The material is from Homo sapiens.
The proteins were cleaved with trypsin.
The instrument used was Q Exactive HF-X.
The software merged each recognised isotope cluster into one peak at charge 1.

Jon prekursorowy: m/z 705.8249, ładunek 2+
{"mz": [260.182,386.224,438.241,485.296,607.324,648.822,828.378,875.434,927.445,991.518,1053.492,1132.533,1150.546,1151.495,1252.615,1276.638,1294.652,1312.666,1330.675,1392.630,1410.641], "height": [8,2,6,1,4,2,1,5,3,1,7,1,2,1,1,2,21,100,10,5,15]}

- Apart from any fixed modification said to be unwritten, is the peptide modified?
  Yes. Present: a heavy SILAC label on R1, phosphorylation on S4 and a heavy SILAC label on R12.

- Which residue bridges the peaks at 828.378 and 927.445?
  The spacing comes out at 99.067. That corresponds to valine (V), residue mass 99.068.

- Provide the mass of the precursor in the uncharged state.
  1409.635 Da; that is (m/z − 1.00728) times 2.

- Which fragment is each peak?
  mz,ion
1410.64,p+
260.18,b2+
1053.49,y10-H3PO4+
438.24,y3+
875.43,b9-H3PO4+
927.45,y8+
1150.55,y11-H3PO4+
386.22,b4-H3PO4+
1132.53,b11-H3PO4+
828.38,y7+
485.30,b5-H3PO4+

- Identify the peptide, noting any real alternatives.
  - R[Label:13C(6)]PGS[Phospho]VSSTDQER[Label:13C(6)] (confidence 99%)

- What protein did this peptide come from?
  Probable E3 ubiquitin-protein ligase IRF2BPL (IRF2BPL, Q9H1B7), residues 331 to 342.

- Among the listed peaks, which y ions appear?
  y3, y7 and y8.

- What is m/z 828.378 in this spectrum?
  m/z 828.378 = y7+; the last 7 residues (SSTDQER), charge 1+.